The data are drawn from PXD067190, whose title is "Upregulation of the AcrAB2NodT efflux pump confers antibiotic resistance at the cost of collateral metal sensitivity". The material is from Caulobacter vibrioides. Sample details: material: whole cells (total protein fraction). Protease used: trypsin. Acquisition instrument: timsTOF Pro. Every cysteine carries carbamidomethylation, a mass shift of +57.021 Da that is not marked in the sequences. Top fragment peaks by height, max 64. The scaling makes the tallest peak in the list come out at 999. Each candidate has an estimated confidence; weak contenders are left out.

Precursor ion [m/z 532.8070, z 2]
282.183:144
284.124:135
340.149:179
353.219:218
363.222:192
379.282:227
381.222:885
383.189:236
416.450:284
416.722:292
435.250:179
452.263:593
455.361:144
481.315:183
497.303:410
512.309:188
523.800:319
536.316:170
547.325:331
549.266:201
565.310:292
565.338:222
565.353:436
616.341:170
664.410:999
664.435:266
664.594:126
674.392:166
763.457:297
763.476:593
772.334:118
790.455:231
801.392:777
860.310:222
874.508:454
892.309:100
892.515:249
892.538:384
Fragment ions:
381.22  y3+ +PHK
452.26  y4+ +A
565.34  y5+ +L
664.41  y6+ +V
763.48  y7+ +V
892.52  y8+ +E
874.51  y8-H2O+
284.12  b3-H2O+
383.19  b4-H2O+
523.80  precursor-H2O++
Call: ATEVVLAPHK
Conf.: secure
Lower-ranked matches: none
Modifications: none | Chemical formula: C48H81N13O14 | Calculated monoisotopic mass: 1063.6026 Da | Bonds covered: 6 of 9 | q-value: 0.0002 | From protein: Homogentisate 1,2-dioxygenase (hmgA, Q9A5B8) | Residues: 372-381 | Organism: Caulobacter vibrioides | Observed mass: 1063.599 Da | Stretches of unproven order: A1-T2, P8-K10